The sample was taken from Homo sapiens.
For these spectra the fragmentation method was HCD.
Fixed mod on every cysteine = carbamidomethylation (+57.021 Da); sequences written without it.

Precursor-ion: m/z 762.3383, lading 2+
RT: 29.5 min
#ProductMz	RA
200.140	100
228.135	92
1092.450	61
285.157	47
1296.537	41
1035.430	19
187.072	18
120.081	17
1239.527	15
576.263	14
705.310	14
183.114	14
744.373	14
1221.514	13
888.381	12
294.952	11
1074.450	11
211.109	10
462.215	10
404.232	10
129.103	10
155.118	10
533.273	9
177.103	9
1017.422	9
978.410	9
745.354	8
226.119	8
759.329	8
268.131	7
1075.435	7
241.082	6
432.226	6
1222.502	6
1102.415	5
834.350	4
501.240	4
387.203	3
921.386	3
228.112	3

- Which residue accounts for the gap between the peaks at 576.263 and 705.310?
  A difference of 129.047 is observed; it matches glutamate (E), residue mass 129.043.

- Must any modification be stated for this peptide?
  No, none to report.

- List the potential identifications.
  NLGFGGGSEENKEEG (prob. 99%)

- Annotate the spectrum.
  200.140 a2, 228.135 b2, 1092.450 y11, 285.157 b3, 1296.537 y13, 1035.430 y10, 187.072 y2-H2O, 120.081 imm F, 1239.527 y12, 576.263 y5, 705.310 y6, 1221.514 y12-H2O, 1074.450 y11-H2O, 211.109 b2-NH3, 462.215 y4, 404.232 a4, 1017.422 y10-H2O, 978.410 y9, 268.131 b3-NH3, 1075.435 y11-NH3, 432.226 b4, 1222.502 y12-NH3, 834.350 y7, 921.386 y8

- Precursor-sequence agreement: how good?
  Calculation gives m/z 762.3341, hence an error of +5.6 ppm.